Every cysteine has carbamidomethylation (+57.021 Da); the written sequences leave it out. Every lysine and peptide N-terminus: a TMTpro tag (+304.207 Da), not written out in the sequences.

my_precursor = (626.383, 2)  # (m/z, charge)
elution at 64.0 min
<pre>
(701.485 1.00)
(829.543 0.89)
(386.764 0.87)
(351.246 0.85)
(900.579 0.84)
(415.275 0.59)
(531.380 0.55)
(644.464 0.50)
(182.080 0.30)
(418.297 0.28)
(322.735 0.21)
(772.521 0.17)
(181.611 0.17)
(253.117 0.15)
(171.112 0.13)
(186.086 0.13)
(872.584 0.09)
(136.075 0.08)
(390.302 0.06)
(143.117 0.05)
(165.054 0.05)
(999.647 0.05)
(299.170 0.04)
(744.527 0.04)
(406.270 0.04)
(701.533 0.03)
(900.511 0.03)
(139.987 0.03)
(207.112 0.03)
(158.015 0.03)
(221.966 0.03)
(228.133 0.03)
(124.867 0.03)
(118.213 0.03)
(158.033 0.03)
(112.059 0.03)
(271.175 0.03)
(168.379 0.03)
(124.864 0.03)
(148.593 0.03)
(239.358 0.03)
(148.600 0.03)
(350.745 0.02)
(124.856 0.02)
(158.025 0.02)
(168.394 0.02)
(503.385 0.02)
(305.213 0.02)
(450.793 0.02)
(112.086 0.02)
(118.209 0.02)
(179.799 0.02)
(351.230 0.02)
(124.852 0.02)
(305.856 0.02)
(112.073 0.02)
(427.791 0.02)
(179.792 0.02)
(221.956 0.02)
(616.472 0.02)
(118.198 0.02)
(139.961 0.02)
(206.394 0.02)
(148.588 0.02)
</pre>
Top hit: LLLGAGAVAY, probability 99%
Modified residues: only the fixed ones
Theoretical neutral mass: 1250.7559 Da
Share of listed intensity explained: 60%
Cleavages seen: 9 of 9
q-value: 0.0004
Organism: Homo sapiens
Observed mass: 1250.751 Da
Cleavage: one end was not made by the enzyme
Residues whose order the peaks leave open: none
Peak annotations:
| m/z | ion |
|---|---|
| 136.075 | imm. Y |
| 143.117 | LG-28 internal |
| 171.112 | LG internal |
| 182.080 | y1 |
| 186.086 | GAG internal |
| 228.133 | GAV internal |
| 253.117 | y2 |
| 299.170 | LGAG internal |
| 305.213 | tag ion |
| 390.302 | a1 |
| 418.297 | b1 |
| 503.385 | a2 |
| 531.380 | b2 |
| 616.472 | a3 |
| 644.464 | b3 |
| 701.485 | b4 |
| 744.527 | a5 |
| 772.521 | b5 |
| 829.543 | b6 |
| 872.584 | a7 |
| 900.579 | b7 |
| 999.647 | b8 |

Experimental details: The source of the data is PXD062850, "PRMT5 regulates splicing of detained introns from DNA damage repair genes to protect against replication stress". This sample is of Homo sapiens origin. Recorded for this sample: material: Merkel cell carcinoma cells. Enzyme: trypsin. The peptide ions were fragmented by HCD; the mass spectrometer was Orbitrap Eclipse.